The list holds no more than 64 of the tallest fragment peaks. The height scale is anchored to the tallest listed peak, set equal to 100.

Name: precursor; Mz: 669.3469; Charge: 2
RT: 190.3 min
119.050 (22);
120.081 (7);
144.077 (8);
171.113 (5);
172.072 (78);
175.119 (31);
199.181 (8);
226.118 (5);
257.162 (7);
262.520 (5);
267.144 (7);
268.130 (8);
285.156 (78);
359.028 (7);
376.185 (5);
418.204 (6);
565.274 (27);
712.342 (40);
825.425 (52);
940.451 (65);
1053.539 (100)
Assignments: 1053.539 y8 | 172.072 b2 | 285.156 b3 | 940.451 y7 | 825.425 y6 | 712.342 y5 | 175.119 y1 | 565.274 y4 | 268.130 b3-NH3 | 144.077 a2 | 257.162 a3 | 267.144 b3-H2O | 120.081 immonium F | 418.204 y3 | 171.113 internal GI | 376.185 internal DLF
Proposed peptide: NGIIDLFFQDR
How sure: 0.99
Modifications: none | Formula: C61H92N16O18 | Error: +1.3 ppm | Share of listed intensity explained: 92% | Backbone bonds with an ion: 8 of 10 | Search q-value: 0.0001 | Neutral mass: 1336.679 Da | Order not shown by the fragments: N1-G2, Q9-D10

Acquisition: Protease for the digest: trypsin. MS/MS acquired on Q Exactive.